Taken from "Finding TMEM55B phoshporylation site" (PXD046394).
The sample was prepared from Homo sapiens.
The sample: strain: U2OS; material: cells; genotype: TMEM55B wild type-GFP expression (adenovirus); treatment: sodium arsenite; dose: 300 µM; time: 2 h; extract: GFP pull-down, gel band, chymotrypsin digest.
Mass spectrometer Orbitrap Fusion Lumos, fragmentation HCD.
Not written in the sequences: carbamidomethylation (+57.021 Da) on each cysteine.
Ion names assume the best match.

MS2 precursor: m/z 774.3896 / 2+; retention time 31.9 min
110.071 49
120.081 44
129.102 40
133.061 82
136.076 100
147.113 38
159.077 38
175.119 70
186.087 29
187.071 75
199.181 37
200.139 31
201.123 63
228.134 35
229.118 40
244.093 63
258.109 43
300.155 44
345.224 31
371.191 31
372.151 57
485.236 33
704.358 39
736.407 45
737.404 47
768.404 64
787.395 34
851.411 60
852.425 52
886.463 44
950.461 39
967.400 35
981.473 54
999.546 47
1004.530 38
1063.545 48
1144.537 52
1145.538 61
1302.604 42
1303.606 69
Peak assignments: 147.113 -> y1; 704.358 -> y7; 950.461 -> y9; 1063.545 -> y10; 187.071 -> b2; 258.109 -> b3; 372.151 -> b4; 485.236 -> b5; 129.102 -> y1-H2O; 200.139 -> y2-H2O; 201.123 -> y2-NH3; 787.395 -> y8-CH4SO; 886.463 -> y9-CH4SO; 999.546 -> y10-CH4SO; 159.077 -> a2
ID: DAANILVM(+15.99)GVENSAK, 0.99
Chemical formula: C64H110N18O24S
Theoretical neutral mass: 1546.7661 Da
Protein: Required for meiotic nuclear division protein 1 homolog (RMND1, Q9NWS8)
Residues: 205-219
Organism: Homo sapiens
Precursor neutral mass: 1546.765 Da
Order not fixed by the main ion series: D1-A2, V7-M8, G9-A14